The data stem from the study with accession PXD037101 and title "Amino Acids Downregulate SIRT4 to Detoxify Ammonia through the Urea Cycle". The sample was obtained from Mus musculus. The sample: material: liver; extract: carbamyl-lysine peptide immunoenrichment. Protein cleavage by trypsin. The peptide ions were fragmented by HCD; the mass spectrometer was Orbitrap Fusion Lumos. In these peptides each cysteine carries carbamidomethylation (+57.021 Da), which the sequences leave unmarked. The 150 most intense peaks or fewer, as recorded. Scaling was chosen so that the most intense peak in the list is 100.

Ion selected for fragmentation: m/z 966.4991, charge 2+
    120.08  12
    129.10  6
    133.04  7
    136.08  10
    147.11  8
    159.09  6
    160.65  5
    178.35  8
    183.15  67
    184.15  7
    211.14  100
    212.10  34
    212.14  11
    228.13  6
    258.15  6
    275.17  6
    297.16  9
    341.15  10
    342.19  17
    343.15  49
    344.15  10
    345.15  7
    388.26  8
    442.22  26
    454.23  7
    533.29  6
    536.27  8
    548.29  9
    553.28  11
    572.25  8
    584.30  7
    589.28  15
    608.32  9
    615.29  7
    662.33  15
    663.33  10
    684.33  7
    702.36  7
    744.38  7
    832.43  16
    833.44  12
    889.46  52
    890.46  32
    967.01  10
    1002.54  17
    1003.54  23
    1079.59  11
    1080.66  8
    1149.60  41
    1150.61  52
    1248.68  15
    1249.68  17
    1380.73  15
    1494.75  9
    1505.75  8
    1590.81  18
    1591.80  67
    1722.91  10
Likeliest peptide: PIMPNMVFIGGINCLQK - confident, 99%
Formula: C86H142N22O22S3 | Monoisotopic mass: 1930.9831 Da | Backbone bonds with an ion: 13 of 16 | Residues the ladder does not order: P1-I2, P4-N5, G11-I12
Peaks accounted for: 120.08: imm. F, 129.10: y1-H2O, 133.04: imm. C(cam), 147.11: y1, 183.15: a2, 184.15: a2+i, 211.14: b2, 212.10: PN internal, 228.13: IN internal, 258.15: y2-NH3, 275.17: y2, 342.19: b3, 343.15: MPN internal, 344.15: MPN internal+i, 388.26: y3, 548.29: y4, 553.28: b5, 589.28: PNMVF internal, 662.33: y5, 684.33: b6, 702.36: PNMVFI internal, 832.43: y7, 889.46: y8, 890.46: y8+i, 1002.54: y9, 1149.60: y10, 1150.61: y10+i, 1248.68: y11, 1249.68: y11+i, 1590.81: y14